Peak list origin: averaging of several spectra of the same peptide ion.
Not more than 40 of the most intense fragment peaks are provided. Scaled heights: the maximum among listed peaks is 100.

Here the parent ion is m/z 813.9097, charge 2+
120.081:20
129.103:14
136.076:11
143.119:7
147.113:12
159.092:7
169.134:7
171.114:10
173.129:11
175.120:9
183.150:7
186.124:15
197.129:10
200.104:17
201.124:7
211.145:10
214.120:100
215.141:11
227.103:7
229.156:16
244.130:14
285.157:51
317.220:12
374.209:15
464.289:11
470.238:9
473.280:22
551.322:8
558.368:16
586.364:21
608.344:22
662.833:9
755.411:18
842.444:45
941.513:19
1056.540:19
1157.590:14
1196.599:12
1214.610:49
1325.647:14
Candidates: {"(carb)-GLAQGTDVSFGSFGLK": "very high"}
Mods: carbamylation on the N-terminus
Molecular formula: C72H111N19O24
Backbone bonds with an ion: 13 of 15
Source protein: Large ribosomal subunit protein uL16 (rplP, P0ADY7)
Location: 19-34
Organism: Escherichia coli
Order taken from the database: G1-L2, G14-L15
Labelled peaks:
120.081:20 = Imm-F
129.103:14 = y1-H2O
136.076:11 = unassigned
143.119:7 = int. GL-CO
147.113:12 = y1
159.092:7 = unassigned
169.134:7 = unassigned
171.114:10 = int. GL
173.129:11 = unassigned
175.120:9 = unassigned
183.150:7 = unassigned
186.124:15 = a2
197.129:10 = unassigned
200.104:17 = int. AQ
201.124:7 = unassigned
211.145:10 = unassigned
214.120:100 = b2
215.141:11 = unassigned
227.103:7 = unassigned
229.156:16 = unassigned
244.130:14 = unassigned
285.157:51 = b3
317.220:12 = y3
374.209:15 = unassigned
464.289:11 = y4
470.238:9 = b5
473.280:22 = unassigned
551.322:8 = y5
558.368:16 = unassigned
586.364:21 = unassigned
608.344:22 = y6
662.833:9 = y13-H2O++
755.411:18 = y7
842.444:45 = y8
941.513:19 = y9
1056.540:19 = y10
1157.590:14 = y11
1196.599:12 = y12-H2O
1214.610:49 = y12
1325.647:14 = y13-NH3

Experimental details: This sample is of Escherichia coli origin. Fragmentation technique: HCD.